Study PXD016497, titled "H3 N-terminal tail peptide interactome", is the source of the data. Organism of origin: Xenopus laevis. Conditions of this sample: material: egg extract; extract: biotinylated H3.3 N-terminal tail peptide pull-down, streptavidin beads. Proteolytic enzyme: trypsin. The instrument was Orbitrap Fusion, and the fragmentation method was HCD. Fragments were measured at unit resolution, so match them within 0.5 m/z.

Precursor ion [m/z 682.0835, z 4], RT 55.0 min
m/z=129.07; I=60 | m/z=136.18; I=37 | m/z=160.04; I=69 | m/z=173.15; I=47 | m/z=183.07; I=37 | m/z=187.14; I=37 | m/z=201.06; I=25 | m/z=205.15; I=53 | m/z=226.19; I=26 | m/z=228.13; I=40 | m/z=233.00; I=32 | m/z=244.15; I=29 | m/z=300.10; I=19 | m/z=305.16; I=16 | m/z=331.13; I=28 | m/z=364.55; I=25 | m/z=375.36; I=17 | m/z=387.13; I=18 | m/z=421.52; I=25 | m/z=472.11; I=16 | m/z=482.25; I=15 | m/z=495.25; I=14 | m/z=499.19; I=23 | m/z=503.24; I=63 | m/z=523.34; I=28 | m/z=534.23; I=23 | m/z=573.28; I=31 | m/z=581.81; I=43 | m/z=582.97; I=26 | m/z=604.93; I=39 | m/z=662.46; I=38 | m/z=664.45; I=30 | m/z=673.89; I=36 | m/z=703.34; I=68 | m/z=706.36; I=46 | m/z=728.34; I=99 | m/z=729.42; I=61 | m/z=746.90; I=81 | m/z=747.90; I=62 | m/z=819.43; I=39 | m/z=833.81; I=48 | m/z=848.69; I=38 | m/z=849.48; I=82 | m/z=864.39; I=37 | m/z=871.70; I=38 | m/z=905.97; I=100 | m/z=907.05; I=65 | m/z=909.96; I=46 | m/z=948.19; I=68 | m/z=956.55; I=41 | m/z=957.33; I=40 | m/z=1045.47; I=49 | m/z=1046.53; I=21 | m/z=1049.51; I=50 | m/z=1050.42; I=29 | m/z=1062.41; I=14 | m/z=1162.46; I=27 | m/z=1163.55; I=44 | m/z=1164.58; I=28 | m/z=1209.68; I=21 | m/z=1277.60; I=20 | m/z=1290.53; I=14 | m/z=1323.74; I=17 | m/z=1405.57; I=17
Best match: LNAEEDRNMDTIDYGFLPKPTSAK
Reliability: very strong, 99%
Lower-ranked matches: none found
PTMs: none; Monoisotopic mass: 2724.3065 Da; Precursor error: -0.6 ppm; Share of listed intensity explained: 29%; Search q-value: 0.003; Measured neutral mass: 2724.305 Da
Peak assignments: [(728.34, "y7"), (503.24, "y5"), (729.42, "y7 isotope"), (129.07, "y1-H2O"), (1045.47, "y10"), (228.13, "b2"), (604.93, "y11++"), (662.46, "y12++"), (871.70, "y23+++"), (136.18, "imm. Y"), (523.34, "y10++"), (201.06, "y2-NH3"), (364.55, "y7++"), (421.52, "y8++"), (1046.53, "y10 isotope"), (1323.74, "y12"), (472.11, "b8++"), (305.16, "y3"), (1290.53, "b23++")]